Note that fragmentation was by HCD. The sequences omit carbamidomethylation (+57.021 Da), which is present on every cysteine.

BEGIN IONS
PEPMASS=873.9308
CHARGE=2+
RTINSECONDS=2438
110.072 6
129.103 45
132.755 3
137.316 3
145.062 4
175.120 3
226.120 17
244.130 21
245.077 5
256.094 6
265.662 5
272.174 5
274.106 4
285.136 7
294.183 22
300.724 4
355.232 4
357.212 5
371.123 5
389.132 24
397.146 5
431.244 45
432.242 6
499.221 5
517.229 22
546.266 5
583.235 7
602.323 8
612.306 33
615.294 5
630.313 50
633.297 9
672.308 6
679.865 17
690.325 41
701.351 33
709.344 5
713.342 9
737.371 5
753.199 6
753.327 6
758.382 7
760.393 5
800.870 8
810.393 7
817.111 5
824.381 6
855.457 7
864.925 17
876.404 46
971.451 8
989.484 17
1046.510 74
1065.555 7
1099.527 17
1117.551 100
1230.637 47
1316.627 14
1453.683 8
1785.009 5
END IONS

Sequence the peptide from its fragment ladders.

Converting the precursor at m/z 873.9308 (2+) to neutral mass gives 1745.847 Da.

y series (read from the C-terminus; start 19.018, water plus a proton):
y2 294.183: +275.165 = perhaps F + K (order unknown)
y3 431.244: +137.061 = H
y4 546.266: +115.022 = D
y5 633.297: +87.031 = S
y6 690.325: +57.028 = G
y7 876.404: +186.079 = W
y8 989.484: +113.080 = L/I
y9 1046.510: +57.026 = G
y10 1117.551: +71.041 = A
y11 1230.637: +113.086 = L/I
Subtracting the last y ion from MH+: 516.22 = a gap, not read here

With a proton (1.007) as the starting point, the b ladder from the N-terminus reads:
b2 145.062: +144.055 = perhaps G + S (order unknown)
b3 274.106: +129.044 = E
b4 389.132: +115.026 = D
b5 517.229: +128.097 = K
b6 630.313: +113.084 = L/I
b7 701.351: +71.038 = A
b8 758.382: +57.031 = G
b 1316.627: +558.245 = a gap, not read here
b 1453.683: +137.056 = H
MH+ less water exceeds the last b ion by 275.16, corresponding to perhaps F + K (order unknown)

Reading, N- to C-terminus: [144.055]EDKLAGLWGSDH[275.165] (unresolved stretches are given as masses). Read L as L or I.

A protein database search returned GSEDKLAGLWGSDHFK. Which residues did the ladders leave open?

The gap of 144.055 is GS, calculated 144.053.
The gap of 275.165 is FK, calculated 275.163.
Its calculated mass is 1745.837 Da, and the precursor gives 1745.847.

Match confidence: 99%
Interpreted peaks:
  110.072 H immonium
  129.103 y1-H2O
  145.062 b2
  244.130 int(DK)
  245.077 int(ED)
  256.094 b3-H2O
  274.106 b3
  285.136 int(HF)
  294.183 y2
  357.212 int(DKL)
  371.123 b4-H2O
  389.132 b4
  397.146 int(GSDH)
  431.244 y3
  499.221 b5-H2O
  517.229 b5
  546.266 y4
  612.306 b6-H2O
  615.294 y5-H2O
  630.313 b6
  633.297 y5
  672.308 y6-H2O
  679.865 y12++
  690.325 y6
  701.351 b7
  737.371 y13++
  758.382 b8
  800.870 b15++
  864.925 prec-H2O++
  876.404 y7
  989.484 y8
  1046.510 y9
  1099.527 y10-H2O
  1117.551 y10
  1230.637 y11
  1316.627 b13
  1453.683 b14